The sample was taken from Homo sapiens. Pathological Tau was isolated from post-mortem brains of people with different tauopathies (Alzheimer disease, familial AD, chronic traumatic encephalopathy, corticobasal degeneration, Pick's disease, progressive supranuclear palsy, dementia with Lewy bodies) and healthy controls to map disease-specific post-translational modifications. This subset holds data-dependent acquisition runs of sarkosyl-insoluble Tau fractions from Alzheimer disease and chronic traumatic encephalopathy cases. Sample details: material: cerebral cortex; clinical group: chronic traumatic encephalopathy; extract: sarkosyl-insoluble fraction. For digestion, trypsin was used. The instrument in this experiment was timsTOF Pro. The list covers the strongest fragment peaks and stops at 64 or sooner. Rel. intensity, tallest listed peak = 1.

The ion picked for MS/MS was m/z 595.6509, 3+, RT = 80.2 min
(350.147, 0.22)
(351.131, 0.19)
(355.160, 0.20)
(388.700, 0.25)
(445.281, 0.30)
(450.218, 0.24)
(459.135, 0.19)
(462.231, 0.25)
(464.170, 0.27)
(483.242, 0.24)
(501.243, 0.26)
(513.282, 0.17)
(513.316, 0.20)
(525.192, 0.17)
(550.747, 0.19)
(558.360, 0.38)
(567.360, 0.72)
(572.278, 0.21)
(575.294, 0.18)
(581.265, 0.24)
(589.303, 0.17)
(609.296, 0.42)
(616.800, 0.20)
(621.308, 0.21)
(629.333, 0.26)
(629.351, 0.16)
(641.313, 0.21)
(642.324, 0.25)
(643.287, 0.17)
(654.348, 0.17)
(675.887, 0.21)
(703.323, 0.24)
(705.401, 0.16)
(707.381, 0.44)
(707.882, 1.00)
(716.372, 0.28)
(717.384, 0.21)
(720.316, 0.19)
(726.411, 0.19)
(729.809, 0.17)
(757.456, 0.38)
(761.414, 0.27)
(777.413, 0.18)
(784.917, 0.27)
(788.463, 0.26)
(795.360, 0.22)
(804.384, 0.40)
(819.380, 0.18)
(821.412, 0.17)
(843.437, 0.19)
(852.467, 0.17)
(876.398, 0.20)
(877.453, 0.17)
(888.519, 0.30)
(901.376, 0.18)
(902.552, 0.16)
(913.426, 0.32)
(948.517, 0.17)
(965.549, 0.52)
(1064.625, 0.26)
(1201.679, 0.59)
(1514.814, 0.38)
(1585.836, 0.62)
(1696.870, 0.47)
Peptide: AQATPDHVLFM(+15.99)LLNAK [very high, 99%]
Mods: oxidation on M11
Explained intensity: 31%
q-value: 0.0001
Protein: Disco-interacting protein 2 homolog B (DIP2B, Q9P265)
Protein positions: 999-1014
Measured neutral mass: 1783.931 Da
Residues whose order the peaks leave open: A1-Q2, P5-D6, L13-K16
Matched peaks: 350.147 -> int. PDH, 355.160 -> b4-NH3, 445.281 -> y4, 558.360 -> y5, 703.323 -> b7-H2O, 705.401 -> y6, 707.381 -> y12^2, 784.917 -> y14-NH3^2, 852.467 -> y7, 948.517 -> y8-NH3, 965.549 -> y8, 1064.625 -> y9, 1201.679 -> y10, 1514.814 -> y13, 1585.836 -> y14, 1696.870 -> y15-NH3